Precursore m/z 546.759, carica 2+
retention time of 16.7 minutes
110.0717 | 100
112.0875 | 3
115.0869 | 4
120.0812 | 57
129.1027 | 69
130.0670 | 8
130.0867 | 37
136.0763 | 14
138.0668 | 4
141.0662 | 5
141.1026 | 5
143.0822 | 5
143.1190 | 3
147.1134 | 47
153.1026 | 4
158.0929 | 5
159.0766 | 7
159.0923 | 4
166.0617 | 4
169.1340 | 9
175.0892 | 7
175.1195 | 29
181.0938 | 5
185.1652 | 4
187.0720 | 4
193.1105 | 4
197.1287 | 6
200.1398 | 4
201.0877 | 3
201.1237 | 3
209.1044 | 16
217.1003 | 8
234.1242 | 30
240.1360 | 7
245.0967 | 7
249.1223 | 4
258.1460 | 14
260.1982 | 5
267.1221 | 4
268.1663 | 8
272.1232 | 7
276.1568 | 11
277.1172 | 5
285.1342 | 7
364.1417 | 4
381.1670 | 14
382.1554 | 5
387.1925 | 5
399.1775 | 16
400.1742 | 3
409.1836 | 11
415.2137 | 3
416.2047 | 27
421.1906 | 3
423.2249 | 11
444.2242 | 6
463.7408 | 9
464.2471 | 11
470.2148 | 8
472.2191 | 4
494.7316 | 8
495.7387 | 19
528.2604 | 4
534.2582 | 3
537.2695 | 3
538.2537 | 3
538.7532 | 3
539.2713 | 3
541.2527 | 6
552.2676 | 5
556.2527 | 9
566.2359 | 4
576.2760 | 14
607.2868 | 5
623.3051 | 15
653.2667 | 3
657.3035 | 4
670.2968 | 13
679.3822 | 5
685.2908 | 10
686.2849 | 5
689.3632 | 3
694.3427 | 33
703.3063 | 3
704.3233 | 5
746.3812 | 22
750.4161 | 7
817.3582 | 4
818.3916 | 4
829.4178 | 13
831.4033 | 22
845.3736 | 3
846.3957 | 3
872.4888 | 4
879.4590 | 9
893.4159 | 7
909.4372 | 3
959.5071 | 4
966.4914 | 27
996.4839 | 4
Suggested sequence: NFHAAEFEK (prob. 99%)
Modified residues: none | Share of listed intensity explained: 58% | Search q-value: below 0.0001 | Observed mass: 1091.503 Da
Labelled peaks: 110.0717 (immonium H); 129.1027 (y1-H2O); 120.0812 (immonium F); 147.1134 (y1); 130.0867 (y1-NH3); 694.3427 (y6); 234.1242 (a2); 416.2047 (y7^2+); 831.4033 (y7); 209.1044 (internal HA); 399.1775 (b3); 623.3051 (y5); 381.1670 (b3-H2O); 258.1460 (y2-H2O); 670.2968 (b6); 276.1568 (y2); 409.1836 (b7^2+); 423.2249 (y3); 470.2148 (b4); 272.1232 (internal AAE); 285.1342 (internal FH); 541.2527 (b5); 277.1172 (internal EF); 382.1554 (b3-NH3); 552.2676 (y4); 143.0822 (internal AA); 115.0869 (internal AA-CO); 817.3582 (b7); 249.1223 (internal EF-CO); 534.2582 (y4-H2O); 201.0877 (internal AE); 653.2667 (b6-NH3)

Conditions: For digestion, trypsin was used. Fragmentation: HCD.